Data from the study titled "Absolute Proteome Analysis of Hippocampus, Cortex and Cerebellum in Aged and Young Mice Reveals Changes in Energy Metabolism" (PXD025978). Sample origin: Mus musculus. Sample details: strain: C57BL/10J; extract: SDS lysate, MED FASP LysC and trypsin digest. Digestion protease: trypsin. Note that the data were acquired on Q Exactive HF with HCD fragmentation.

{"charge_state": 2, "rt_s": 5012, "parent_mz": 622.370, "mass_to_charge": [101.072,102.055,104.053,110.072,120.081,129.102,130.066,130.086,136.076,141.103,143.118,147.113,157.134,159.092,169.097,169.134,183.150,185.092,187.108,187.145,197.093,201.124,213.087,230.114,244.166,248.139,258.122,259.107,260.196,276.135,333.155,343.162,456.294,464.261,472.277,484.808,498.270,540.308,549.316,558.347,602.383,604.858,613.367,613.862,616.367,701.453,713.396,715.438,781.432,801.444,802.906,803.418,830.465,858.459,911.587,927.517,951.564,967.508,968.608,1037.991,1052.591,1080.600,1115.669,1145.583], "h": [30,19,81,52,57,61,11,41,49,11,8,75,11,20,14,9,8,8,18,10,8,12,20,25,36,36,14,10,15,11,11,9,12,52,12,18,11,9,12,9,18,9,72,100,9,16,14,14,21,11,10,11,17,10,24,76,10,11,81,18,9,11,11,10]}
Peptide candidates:
#1 QFGPLVRWLK (very high, 99%)
Modified residues: none | Backbone bonds with an ion: 7 of 9 | Protein match: V-type proton ATPase subunit C 1 (Atp6v1c1, Q9Z1G3) | Residues: 275-284 | Order not shown by the fragments: P4-L5, R7-W8
Fragment ions: 101.07 -> a1; 120.08 -> imm(F); 129.10 -> y1-H2O; 130.09 -> y1-NH3; 147.11 -> y1; 159.09 -> imm(W); 248.14 -> a2; 258.12 -> b2-H2O; 259.11 -> b2-NH3; 260.20 -> y2; 276.14 -> b2; 333.16 -> b3; 456.29 -> y7²⁺; 484.81 -> y8²⁺; 540.31 -> b9-H2O²⁺; 549.32 -> b9²⁺; 558.35 -> y9²⁺; 602.38 -> y4; 613.37 -> p-H2O²⁺; 613.86 -> p-NH3²⁺; 701.45 -> y5; 781.43 -> b7-NH3; 911.59 -> y7; 951.56 -> y8-NH3; 967.51 -> b8-NH3; 968.61 -> y8; 1080.60 -> b9-NH3; 1115.67 -> y9
Likely interfering peptide: VSMPDVELNLK/2 at m/z 622.83, with 187.11 -> b2; 616.37 -> y5; 715.44 -> y6; 830.47 -> y7; 927.52 -> y8; 1145.58 -> y10